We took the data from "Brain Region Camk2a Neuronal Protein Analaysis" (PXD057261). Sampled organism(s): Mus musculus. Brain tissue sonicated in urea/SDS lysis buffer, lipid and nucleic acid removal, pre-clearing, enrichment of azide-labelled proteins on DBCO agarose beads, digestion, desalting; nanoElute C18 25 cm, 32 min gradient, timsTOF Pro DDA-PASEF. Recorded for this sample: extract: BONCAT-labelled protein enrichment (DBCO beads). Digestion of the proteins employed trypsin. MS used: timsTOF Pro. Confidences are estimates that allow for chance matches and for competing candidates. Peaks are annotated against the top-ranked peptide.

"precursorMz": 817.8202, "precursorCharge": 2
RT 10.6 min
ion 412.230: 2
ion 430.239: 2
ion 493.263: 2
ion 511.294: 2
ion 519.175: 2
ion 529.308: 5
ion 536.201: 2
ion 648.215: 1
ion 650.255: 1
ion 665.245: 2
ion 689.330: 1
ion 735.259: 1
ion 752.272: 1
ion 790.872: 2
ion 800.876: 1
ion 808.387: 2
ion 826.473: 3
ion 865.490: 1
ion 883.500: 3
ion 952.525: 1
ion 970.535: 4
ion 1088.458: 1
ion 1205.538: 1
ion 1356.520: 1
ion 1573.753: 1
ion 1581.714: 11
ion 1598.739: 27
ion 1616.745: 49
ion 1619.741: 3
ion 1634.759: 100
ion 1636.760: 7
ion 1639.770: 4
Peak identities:
mz,ion
650.255,b_5+
1356.520,y_12+
Proposed peptides:
1) YDLEEC(+57.02)TC(+57.02)ASSDGK	tentative
Measured neutral mass: 1633.626 Da